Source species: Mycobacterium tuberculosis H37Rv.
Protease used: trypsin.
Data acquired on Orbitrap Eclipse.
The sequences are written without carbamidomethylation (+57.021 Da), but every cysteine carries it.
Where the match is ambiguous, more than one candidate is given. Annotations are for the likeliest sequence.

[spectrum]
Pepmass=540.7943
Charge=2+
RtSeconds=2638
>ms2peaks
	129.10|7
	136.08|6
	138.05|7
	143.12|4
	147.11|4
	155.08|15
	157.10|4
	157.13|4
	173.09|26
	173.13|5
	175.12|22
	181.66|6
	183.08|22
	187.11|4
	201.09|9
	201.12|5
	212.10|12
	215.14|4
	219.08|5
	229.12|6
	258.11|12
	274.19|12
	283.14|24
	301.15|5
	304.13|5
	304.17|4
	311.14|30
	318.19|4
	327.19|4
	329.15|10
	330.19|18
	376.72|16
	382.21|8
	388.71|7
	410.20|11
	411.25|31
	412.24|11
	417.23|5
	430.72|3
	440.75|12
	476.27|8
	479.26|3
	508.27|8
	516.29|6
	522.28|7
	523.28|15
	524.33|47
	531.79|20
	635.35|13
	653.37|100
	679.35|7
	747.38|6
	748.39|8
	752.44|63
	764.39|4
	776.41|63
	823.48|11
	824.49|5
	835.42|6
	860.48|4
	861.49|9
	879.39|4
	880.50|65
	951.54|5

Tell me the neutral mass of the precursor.
1079.574 Da, where the mass equals 2 times (m/z − 1.00728).

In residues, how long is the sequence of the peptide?
Residues: 10.

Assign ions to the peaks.
175.12 -> y1 +R, 274.19 -> y2 +V, 411.25 -> y3 +H, 524.33 -> y4 +L, 653.37 -> y5 +E, 327.19 -> y5++, 752.44 -> y6 +V, 376.72 -> y6++, 823.48 -> y7 +A, 412.24 -> y7++, 880.50 -> y8 +G, 440.75 -> y8++, 951.54 -> y9 +A, 476.27 -> y9++, 201.09 -> b2 +EA, 258.11 -> b3 +G, 329.15 -> b4 +A, 318.19 -> y5-H2O++, 183.08 -> b2-H2O, 311.14 -> b4-H2O, 410.20 -> b5-H2O, 173.09 -> a2, 301.15 -> a4, 531.79 -> precursor-H2O++, 201.12 -> internal VE-CO, 229.12 -> internal VE, 479.26 -> internal VELH

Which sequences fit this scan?
EAGAVELHVR, 99%
Another precursor seems to contribute: VGM[+15.9949]PYVNQR, 2+, precursor 540.27. Ions: 157.10 -> b2, 304.13 -> b3, 516.29 -> y4, 679.35 -> y5, 776.41 -> y6